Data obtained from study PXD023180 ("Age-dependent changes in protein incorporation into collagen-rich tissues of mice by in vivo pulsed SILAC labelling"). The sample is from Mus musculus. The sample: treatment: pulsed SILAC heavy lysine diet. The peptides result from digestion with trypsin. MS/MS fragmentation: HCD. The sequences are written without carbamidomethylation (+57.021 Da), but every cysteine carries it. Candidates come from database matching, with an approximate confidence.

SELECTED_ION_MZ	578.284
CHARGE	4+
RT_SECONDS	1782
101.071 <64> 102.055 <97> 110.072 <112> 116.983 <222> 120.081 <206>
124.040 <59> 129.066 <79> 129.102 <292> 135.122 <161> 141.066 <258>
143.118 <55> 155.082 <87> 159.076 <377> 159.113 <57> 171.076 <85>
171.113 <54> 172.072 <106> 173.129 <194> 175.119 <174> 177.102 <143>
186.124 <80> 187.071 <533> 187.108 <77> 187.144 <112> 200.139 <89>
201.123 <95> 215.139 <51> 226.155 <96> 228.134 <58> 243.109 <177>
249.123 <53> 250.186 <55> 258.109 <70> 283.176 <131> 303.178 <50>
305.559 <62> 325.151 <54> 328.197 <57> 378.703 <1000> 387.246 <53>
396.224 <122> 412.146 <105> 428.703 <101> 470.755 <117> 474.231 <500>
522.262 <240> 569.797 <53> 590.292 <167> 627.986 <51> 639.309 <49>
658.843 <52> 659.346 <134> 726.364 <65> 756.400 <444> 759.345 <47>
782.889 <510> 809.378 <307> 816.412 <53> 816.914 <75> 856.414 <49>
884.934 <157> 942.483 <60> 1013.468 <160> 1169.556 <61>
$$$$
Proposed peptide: GEAGNIGFP(+15.99)GPKGPSGDPGKP(+15.99)GER (75%); something unlisted (25%)
Measured neutral mass: 2309.107 Da
Marked peaks: {"internal AG-CO": 101.071, "E immonium": 102.055, "F immonium": 120.081, "internal AG": 129.066, "internal IG-CO": 143.118, "internal GP": 155.082, "a2+": 159.076, "internal P(+15.99)G": 171.076, "internal IG": 171.113, "internal GN": 172.072, "y1+": 175.119, "internal KG": 186.124, "b2+": 187.071, "internal NI-CO": 200.139, "internal PK": 226.155, "internal NI": 228.134, "internal AGN": 243.109, "b3+": 258.109, "internal GPK": 283.176, "y7++": 378.703, "internal P(+15.99)GPK": 396.224, "b5-NH3+": 412.146, "y4+": 474.231, "y16+++": 522.262, "y18+++": 590.292, "y19+++": 627.986, "y6+": 659.346, "y15++": 726.364, "y7+": 756.400, "y16++": 782.889, "y18++": 884.934, "b11+": 1013.468, "y12+": 1169.556}